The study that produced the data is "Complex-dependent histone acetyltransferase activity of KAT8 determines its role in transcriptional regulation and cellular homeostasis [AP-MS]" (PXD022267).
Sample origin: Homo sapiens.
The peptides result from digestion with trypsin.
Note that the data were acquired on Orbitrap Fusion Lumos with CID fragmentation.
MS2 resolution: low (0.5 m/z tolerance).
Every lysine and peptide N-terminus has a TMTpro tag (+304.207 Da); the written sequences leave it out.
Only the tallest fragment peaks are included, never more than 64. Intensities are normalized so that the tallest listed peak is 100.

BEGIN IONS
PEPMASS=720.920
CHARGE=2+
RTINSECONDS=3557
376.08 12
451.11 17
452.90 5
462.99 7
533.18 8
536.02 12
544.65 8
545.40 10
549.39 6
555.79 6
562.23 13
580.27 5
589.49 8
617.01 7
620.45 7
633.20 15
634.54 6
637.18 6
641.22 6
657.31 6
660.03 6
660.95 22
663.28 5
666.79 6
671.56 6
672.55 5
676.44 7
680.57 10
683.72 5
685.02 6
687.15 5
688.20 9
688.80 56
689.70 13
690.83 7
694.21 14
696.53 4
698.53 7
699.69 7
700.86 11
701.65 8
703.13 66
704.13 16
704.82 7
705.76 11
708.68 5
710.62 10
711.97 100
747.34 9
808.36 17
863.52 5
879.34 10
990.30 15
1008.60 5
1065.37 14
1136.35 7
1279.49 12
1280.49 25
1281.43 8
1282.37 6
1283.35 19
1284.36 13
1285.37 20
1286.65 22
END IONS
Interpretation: ASVANGGEK (confidence 0.99)
Theoretical neutral mass: 1439.8229 Da | Bonds covered: 8 of 8 | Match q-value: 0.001 | Order not fixed by the main ion series: none
Labelled peaks: b1 at 376.08, y1 at 451.11, b2 at 462.99, y8++ at 533.18, b3 at 562.23, y2 at 580.27, b4 at 633.20, y3 at 637.18, y4 at 694.21, p-H2O++ at 711.97, b5 at 747.34, y5 at 808.36, y6 at 879.34, b8 at 990.30, y8 at 1065.37